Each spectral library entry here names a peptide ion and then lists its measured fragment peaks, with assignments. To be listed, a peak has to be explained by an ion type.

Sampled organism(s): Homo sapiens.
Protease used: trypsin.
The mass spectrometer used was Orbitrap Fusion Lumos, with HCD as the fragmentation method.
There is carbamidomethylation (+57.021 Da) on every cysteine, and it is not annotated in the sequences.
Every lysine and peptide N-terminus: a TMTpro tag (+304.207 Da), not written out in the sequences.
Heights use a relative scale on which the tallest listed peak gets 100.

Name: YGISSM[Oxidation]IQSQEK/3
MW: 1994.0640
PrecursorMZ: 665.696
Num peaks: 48
198.087 7 internal QS-H2O
216.098 10 internal QS
217.064 7 internal SM[Oxidation]-H2O
235.074 7 internal SM[Oxidation]
240.098 3 internal QE-H2O
242.150 9 internal IQ
258.108 3 internal QE
281.680 3 y2-H2O++
304.096 4 internal SSM[Oxidation]-H2O
305.214 13 cleaved tag
322.107 3 internal SSM[Oxidation]
345.709 9 y3-H2O++
389.185 4 internal M[Oxidation]IQ
440.283 4 a1
451.320 100 y1
453.254 8 y5-H2O++
468.278 18 b1
525.300 68 b2
562.352 12 y2-H2O
580.363 86 y2
610.389 15 a3
638.384 66 b3
690.410 4 y3-H2O
691.396 18 y3-NH3
697.419 3 a4
707.405 17 b4-H2O
708.420 30 y3
725.416 59 b4
777.440 11 y4-H2O
778.433 7 y4-NH3
784.452 4 a5
794.437 57 b5-H2O
795.451 98 y4
812.447 50 b5
895.484 25 b6-CH4SO
905.501 6 y5-H2O
906.488 18 y5-NH3
923.512 19 y5
941.473 16 b6-H2O
959.483 80 b6
1008.568 9 b7-CH4SO
1036.595 4 y6
1044.572 6 a7
1072.567 19 b7
1136.629 3 b8-CH4SO
1137.630 3 b8-CH4SO M+1
1200.623 3 b8
1201.629 4 b8 M+1
Assignment confidence: 99%

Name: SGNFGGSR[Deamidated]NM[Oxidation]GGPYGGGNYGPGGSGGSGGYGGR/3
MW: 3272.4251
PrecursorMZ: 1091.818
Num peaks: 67
136.076 5 Y immonium
158.092 4 y1-NH3
175.119 7 y1
212.103 4 internal GGP
232.140 7 y2
262.085 6 internal NM[Oxidation]
272.135 3 y3-NH3
289.162 26 y3
318.144 6 y7-H2O++
375.166 3 y9-H2O++
376.128 5 internal NM[Oxidation]GG
392.156 3 internal GGNY
392.246 12 b1
432.187 4 internal NYGP
449.268 5 b2
452.225 8 y4
509.246 11 y5
533.239 13 y13++
535.316 4 a3
546.230 6 internal PYGGGN
561.749 6 y14++
563.311 30 b3
566.268 22 y6
653.301 14 y7
656.799 10 b10-NH3++
682.384 12 a4
710.321 15 y8
710.379 28 b4
713.822 3 b12-NH3++
767.342 37 y9
767.400 25 b5
824.422 24 b6
854.375 21 y10
883.459 5 a7
893.444 5 b7-H2O
911.394 26 y11
911.456 22 b7
915.892 7 y21++
968.417 19 y12
1047.458 6 y13-H2O
1048.450 6 y13-NH3
1050.527 3 b8-H2O
1051.514 11 b8-NH3
1065.469 80 y13
1068.539 9 b8
1104.480 9 y14-H2O
1122.491 100 y14
1165.555 12 b9-NH3
1182.582 16 b9
1265.619 3 b10-CH4SO
1285.554 31 y15
1312.593 6 b10-NH3
1329.617 6 b10
1369.612 5 b11-NH3
1379.661 5 b12-CH4SO
1386.640 5 b11
1399.597 9 y16
1426.633 10 b12-NH3
1443.659 8 b12
1456.619 14 y17
1496.622 3 y18-NH3
1513.640 16 y18
1553.640 5 y19-NH3
1570.661 30 y19
1830.773 4 y21
1831.779 7 y21 M+1
1944.815 3 y23
Assignment confidence: 90%